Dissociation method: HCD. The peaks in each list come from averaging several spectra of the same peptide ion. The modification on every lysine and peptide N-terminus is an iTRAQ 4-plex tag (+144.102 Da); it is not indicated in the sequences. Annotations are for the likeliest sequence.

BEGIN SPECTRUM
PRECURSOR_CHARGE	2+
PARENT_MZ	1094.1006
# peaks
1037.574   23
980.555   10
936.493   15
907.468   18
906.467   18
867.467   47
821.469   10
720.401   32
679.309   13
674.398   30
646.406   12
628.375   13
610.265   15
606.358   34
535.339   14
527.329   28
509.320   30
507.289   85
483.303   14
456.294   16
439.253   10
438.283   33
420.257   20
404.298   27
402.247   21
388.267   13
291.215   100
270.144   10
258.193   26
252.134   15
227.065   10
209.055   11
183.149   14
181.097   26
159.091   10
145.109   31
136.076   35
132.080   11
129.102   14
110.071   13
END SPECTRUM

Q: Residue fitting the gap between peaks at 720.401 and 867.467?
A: The interval measures 147.066 and matches phenylalanine (F), residue mass 147.068.

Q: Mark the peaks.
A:
291.22 → y1
420.26 → y2
507.29 → y3
606.36 → y4
720.40 → y5
867.47 → y6
980.56 → y7
258.19 → b1
456.29 → b3
527.33 → b4
674.40 → b5
821.47 → b6
936.49 → b7
402.25 → y2-H2O
438.28 → b3-H2O
509.32 → b4-H2O
646.41 → a5
252.13 → int. PTA-H2O
270.14 → int. PTA
679.31 → int. PTAFFD
145.11 → whole tag

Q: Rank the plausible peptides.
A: LPTAFFDTLGIFNVSEK
Confidence: 99%